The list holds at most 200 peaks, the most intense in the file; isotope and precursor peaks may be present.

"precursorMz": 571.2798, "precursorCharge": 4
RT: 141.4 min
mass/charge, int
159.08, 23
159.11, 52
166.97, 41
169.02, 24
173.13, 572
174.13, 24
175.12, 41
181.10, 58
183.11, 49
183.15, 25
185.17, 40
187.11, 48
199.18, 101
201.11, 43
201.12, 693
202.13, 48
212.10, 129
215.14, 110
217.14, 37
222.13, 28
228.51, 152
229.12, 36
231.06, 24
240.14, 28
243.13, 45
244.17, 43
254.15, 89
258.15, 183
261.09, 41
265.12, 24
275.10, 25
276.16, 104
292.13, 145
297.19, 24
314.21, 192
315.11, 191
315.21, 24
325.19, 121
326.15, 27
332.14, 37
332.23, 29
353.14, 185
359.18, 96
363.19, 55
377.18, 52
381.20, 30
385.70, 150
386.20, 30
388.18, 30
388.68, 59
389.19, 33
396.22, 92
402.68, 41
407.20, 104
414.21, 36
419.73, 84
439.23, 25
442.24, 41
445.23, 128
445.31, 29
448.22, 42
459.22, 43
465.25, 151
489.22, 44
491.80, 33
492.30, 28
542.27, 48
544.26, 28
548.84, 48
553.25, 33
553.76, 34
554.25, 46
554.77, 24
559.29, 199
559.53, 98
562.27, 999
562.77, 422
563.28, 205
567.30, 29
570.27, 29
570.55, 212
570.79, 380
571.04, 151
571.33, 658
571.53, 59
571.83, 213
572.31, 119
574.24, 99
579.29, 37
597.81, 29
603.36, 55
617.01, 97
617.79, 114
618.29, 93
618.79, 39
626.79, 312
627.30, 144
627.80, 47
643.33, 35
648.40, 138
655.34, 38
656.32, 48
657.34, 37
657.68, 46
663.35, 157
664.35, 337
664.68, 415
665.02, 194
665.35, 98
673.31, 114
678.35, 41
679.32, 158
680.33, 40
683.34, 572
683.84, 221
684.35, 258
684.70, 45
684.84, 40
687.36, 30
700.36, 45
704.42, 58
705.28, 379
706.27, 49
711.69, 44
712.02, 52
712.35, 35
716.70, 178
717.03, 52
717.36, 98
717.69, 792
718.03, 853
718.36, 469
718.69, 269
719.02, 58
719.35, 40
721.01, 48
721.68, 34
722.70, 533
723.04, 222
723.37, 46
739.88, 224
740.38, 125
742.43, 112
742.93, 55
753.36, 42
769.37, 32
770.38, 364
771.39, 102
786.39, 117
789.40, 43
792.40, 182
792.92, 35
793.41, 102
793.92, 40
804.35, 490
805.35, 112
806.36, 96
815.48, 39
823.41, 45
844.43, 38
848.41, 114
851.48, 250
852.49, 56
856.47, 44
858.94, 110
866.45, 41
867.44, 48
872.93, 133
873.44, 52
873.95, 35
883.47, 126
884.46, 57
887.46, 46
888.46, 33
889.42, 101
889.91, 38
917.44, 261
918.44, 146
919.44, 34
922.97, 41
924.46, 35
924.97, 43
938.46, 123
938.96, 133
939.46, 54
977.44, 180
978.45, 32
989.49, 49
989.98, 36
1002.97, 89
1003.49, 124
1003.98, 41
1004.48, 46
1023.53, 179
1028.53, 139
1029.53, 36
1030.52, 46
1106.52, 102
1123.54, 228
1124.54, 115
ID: MC[Carbamidomethyl]ARADVLLEPFRC[Carbamidomethyl]GVMEK
ID confidence: 0.99
PTMs: carbamidomethylation on C2 and carbamidomethylation on C14
Mass error: +2.7 ppm
Matched intensity: 42%
Bonds covered: 9 of 18
Species: Mus musculus
Observed mass: 2281.090 Da
Labelled peaks: 258.15 -> y2-H2O | 276.16 -> y2 | 353.14 -> b6++ | 388.18 -> C[Carbamidomethyl]AR internal | 389.19 -> y3-H2O | 402.68 -> b7++ | 407.20 -> y3 | 414.21 -> ARAD internal | 459.22 -> b8++ | 553.76 -> y9-NH3++ | 562.27 -> y9++ | 562.77 -> y9++ iso1 | 563.28 -> y9++ iso2 | 617.79 -> y10-H2O++ | 618.29 -> y10-H2O++ iso1 | 618.79 -> y10-H2O++ iso2 | 626.79 -> y10++ | 627.30 -> y10++ iso1 | 627.80 -> y10++ iso2 | 664.35 -> y17+++ | 664.68 -> y17+++ iso1 | 665.02 -> y17+++ iso2 | 665.35 -> y17+++ iso3 | 683.34 -> y11++ | 683.84 -> y11++ iso1 | 705.28 -> b6 | 717.69 -> y18+++ | 718.03 -> y18+++ iso1 | 718.36 -> y18+++ iso2 | 718.69 -> y18+++ iso3 | 739.88 -> y12++ | 740.38 -> y12++ iso1 | 804.35 -> b7 | 805.35 -> b7 iso1 | 806.36 -> b7 iso2 | 917.44 -> b8 | 918.44 -> b8 iso1 | 919.44 -> b8 iso2 | 938.46 -> b16++ | 938.96 -> b16++ iso1 | 939.46 -> b16++ iso2 | 1030.52 -> b9 | 1106.52 -> y9-NH3 | 1123.54 -> y9 | 1124.54 -> y9 iso1

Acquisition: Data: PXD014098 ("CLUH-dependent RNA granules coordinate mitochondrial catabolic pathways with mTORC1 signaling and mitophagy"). Taxon: Mus musculus. Experimental condition: material: primary hepatocytes; genotype: liver-specific Cluh knockout. The proteins underwent trypsin digestion. The mass spectrometer used was Q Exactive, with HCD as the fragmentation method.